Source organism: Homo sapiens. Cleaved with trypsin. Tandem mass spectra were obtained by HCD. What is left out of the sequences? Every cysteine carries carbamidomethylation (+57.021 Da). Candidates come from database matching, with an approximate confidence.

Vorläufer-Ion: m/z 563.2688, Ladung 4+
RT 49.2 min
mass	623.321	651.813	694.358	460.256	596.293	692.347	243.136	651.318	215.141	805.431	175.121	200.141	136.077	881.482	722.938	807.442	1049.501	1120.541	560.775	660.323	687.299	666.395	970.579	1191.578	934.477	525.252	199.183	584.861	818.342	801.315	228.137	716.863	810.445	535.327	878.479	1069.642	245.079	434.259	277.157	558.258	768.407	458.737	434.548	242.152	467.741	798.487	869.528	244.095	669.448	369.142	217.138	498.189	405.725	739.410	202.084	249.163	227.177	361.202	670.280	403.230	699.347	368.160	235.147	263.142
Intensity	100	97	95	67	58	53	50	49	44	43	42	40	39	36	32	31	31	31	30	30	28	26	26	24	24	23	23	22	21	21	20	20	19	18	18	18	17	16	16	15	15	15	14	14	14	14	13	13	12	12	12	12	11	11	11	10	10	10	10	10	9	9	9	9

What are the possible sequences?
NLSNEEMIQAADELEEMKR
Match probability: 99%

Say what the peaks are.
175.121 = y1+, 200.141 = a2+, 202.084 = int SN, 215.141 = int EL-CO, 228.137 = b2+, 242.152 = int IQ, 243.136 = int EL, 244.095 = int NE, 245.079 = int DE, 434.259 = y3+, 458.737 = y7-H2O++, 467.741 = y7++, 525.252 = y8++, 558.258 = b5+, 560.775 = y9++, 596.293 = y10++, 651.318 = y11-H2O++, 651.813 = y11-NH3++, 660.323 = y11++, 670.280 = b6-NH3+, 687.299 = b6+, 692.347 = y5+, 716.863 = y12++, 801.315 = b7-NH3+, 805.431 = y6+, 818.342 = b7+, 934.477 = y7+, 1049.501 = y8+, 1120.541 = y9+, 1191.578 = y10+

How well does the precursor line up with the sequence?
Calc. m/z 563.2649, error +7.0 ppm.

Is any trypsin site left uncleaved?
missed=1; after K18.